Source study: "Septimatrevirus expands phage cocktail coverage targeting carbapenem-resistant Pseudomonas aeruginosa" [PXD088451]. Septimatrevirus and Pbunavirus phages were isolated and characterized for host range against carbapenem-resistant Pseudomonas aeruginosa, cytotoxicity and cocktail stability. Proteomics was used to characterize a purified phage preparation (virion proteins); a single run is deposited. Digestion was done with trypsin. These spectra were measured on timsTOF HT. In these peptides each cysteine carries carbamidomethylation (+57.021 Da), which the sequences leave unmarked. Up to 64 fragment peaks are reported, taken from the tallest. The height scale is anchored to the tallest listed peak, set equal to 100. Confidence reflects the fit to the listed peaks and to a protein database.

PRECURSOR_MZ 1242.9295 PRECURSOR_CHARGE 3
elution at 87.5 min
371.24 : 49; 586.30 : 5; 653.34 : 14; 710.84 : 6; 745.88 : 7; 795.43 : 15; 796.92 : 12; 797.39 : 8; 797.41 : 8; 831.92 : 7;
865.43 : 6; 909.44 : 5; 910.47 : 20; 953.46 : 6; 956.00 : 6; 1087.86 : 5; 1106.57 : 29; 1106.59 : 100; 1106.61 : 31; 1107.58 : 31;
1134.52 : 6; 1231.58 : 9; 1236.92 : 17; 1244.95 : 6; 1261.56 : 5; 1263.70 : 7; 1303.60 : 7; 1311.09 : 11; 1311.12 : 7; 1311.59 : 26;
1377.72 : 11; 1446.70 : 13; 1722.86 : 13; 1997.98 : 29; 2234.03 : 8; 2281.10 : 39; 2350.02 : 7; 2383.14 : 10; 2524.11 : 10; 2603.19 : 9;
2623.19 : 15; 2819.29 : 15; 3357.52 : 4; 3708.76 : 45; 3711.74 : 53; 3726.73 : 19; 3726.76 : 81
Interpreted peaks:
371.24  y3+
745.88  y15++
795.43  y8+
831.92  y17++
909.44  b9+
910.47  y9+
1106.59  y11+
1231.58  b12+
1236.92  precursor-H2O+++
1261.56  b25++
1311.09  b26++
1311.59  b26++ 13C
1446.70  b15+
1997.98  y20+
2281.10  y22+
2603.19  b26-H2O+
3357.52  y33-NH3+
3726.76  precursor+
Peptide: (-17.03)-QAVADALWAAHNGGTPWDYGATNNGVPVDGPNGVPVR
Confidence: 90%
Next best: none in contention
Modifications: cyclisation to pyroglutamate on the N-terminus; Elemental formula: C165H240N48O52; Theoretical neutral mass: 3725.7611 Da; Precursor mass error: +1.5 ppm; Share of listed intensity explained: 52%; Cleavages seen: 11 of 36; Protein: Baseplate protein J-like barrel domain-containing protein (A0A6M4B7M4); Position in protein: 257-293; Measured neutral mass: 3725.767 Da